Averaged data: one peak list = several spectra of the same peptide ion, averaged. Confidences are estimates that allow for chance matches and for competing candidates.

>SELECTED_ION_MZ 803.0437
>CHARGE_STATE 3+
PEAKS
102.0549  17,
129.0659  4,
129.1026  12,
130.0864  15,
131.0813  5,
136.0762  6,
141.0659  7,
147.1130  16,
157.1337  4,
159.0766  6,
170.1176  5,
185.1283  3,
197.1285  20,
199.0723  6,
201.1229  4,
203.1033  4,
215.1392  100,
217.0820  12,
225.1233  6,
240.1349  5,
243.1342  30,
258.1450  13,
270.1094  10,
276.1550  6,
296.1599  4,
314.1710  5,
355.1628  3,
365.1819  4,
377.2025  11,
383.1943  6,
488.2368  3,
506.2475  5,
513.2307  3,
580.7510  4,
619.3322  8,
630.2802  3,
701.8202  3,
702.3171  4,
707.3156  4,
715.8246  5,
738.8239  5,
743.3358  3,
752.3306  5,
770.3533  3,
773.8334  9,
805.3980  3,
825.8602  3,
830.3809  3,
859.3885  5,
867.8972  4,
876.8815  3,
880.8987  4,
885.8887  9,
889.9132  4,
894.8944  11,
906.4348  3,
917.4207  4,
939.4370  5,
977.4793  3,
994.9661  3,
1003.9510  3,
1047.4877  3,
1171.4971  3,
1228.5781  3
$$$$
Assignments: a1 102.0549, y1-H2O 129.1026, y1-NH3 130.0864, int(AS-CO) 131.0813, imm Y 136.0762, int(AS-H2O) 141.0659, y1 147.1130, int(LA-CO) 157.1337, int(AS) 159.0766, int(LA) 185.1283, int(SE-H2O) 199.0723, int(SL) 201.1229, a2 215.1392, int(SE) 217.0820, b2-H2O 225.1233, b2 243.1342, y2-H2O 258.1450, y2 276.1550, b3-H2O 296.1599, b3 314.1710, y3 377.2025, b4-H2O 383.1943, y4-H2O 488.2368, y4 506.2475, y5 619.3322, y13-H2O++ 752.3306, y7 805.3980, y16-H2O++ 880.8987, y16++ 889.9132, y8 906.4348, y17++ 939.4370, y9 977.4793, y18-H2O++ 994.9661, y18++ 1003.9510, y19++ 1047.4877
Top candidate: ELASEVGSLLTYEATADLETEK + a potassium ion in place of a proton (+37.956 Da) (site open)
Confidence: firm, 99%
Protein match: Uracil phosphoribosyltransferase (upp, P0A8F0) | Position in protein: 30-51

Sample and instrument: The sample was sourced from Escherichia coli. How were the ions fragmented? By HCD.